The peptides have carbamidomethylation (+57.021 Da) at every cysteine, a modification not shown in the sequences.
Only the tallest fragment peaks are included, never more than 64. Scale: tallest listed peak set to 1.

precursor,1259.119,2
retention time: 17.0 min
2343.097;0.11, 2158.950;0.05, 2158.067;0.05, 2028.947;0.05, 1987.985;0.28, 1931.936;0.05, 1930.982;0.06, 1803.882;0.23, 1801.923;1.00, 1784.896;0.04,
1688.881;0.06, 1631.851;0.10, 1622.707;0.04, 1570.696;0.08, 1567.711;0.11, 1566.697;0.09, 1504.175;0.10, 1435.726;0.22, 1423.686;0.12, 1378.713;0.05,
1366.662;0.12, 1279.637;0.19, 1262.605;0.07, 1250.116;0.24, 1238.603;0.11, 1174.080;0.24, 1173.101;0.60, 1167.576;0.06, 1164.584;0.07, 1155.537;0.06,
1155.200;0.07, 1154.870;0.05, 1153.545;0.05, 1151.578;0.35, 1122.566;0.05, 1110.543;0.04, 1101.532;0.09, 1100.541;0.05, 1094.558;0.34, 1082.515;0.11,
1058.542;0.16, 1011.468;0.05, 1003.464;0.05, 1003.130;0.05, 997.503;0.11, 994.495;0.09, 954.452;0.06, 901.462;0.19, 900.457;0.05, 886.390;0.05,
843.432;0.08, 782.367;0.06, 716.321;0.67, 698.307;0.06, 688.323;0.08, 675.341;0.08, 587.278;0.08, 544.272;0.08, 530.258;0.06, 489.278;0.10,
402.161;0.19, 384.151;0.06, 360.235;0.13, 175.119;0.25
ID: GDTGAKGEP[+15.9949]GPVGVQGPPGPAGEEGKR, highly likely
Mods: oxidation on P9; Calculated monoisotopic mass: 2516.2255 Da; Intensity explained: 78%; Organism: Homo sapiens; Observed mass: 2516.223 Da; Order not fixed by the main ion series: G1-D2, G4-A5, P11-V12, P20-A21, G22-E23, G25-K26
Assignments: 175.119 = y1, 360.235 = y3, 489.278 = y4, 675.341 = y6, 843.432 = y8, 900.457 = y9, 997.503 = y10, 1094.558 = y11, 1151.578 = y12, 1279.637 = y13, 1378.713 = y14, 1435.726 = y15, 1631.851 = y17, 1688.881 = y18, 1801.923 = y19, 901.462 = y19^2, 1987.985 = y21, 994.495 = y21^2, 1058.542 = y22^2, 1122.566 = y24^2, 1173.101 = y25^2, 402.161 = b5, 530.258 = b6, 587.278 = b7, 716.321 = b8, 886.390 = b10, 1082.515 = b12, 1238.603 = b14, 1366.662 = b15, 1423.686 = b16, 2028.947 = b23, 2343.097 = b26, 1262.605 = y13-NH3, 1784.896 = y19-NH3, 1164.584 = y25-NH3^2, 384.151 = b5-H2O, 698.307 = b8-H2O, 688.323 = a8, 1250.116 = precursor-H2O^2

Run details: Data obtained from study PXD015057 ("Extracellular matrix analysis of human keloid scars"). Sampled organism(s): Homo sapiens. Experimental condition: material: dermis (de-epithelialized skin); extract: 4 M guanidine hydrochloride (integral ECM fraction). Digestion of the proteins employed trypsin. Data acquired on Q Exactive.